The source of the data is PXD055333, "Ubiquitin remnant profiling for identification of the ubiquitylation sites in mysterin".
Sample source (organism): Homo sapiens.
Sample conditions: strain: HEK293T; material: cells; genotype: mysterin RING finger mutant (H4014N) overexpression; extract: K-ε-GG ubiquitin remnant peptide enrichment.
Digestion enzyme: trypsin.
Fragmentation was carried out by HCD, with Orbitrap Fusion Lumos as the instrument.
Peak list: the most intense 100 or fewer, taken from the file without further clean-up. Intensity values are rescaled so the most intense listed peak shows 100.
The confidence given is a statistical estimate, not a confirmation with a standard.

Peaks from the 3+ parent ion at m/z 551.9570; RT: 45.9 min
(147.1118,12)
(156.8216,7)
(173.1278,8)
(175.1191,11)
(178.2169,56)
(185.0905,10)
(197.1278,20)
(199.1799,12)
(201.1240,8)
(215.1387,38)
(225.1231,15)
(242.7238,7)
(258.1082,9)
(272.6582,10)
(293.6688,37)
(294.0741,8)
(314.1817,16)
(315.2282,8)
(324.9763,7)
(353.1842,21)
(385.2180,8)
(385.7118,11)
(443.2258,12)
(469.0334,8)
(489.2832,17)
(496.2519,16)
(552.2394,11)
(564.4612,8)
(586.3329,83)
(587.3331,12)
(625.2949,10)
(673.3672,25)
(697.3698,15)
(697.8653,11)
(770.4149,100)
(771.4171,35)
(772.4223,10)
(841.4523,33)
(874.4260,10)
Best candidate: EIQEAK(gg)APSPSINR
Posterior probability: 90%
PTMs: a diglycine remnant of ubiquitin on K6
Molecular formula: C69H116N22O25
Mass error: +0.6 ppm
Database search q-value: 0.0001
From protein: Rab5 GDP/GTP exchange factor (RABGEF1, Q9UJ41)
Organism: Homo sapiens
Matched peaks: 173.13 = int SI-CO, 175.12 = y1, 185.09 = int PS, 201.12 = int SI, 215.14 = a2, 225.12 = b2-H2O, 258.11 = int QE, 293.67 = y5++, 314.18 = int AK(gg), 353.18 = b3-H2O, 385.22 = y3-NH3, 385.71 = y7++, 443.23 = int EAK(gg), 489.28 = y4, 586.33 = y5, 587.33 = y5 iso1, 673.37 = y6, 697.37 = y12-H2O++, 697.87 = y12-H2O++ iso1, 770.41 = y7, 771.42 = y7 iso1, 772.42 = y7 iso2, 841.45 = y8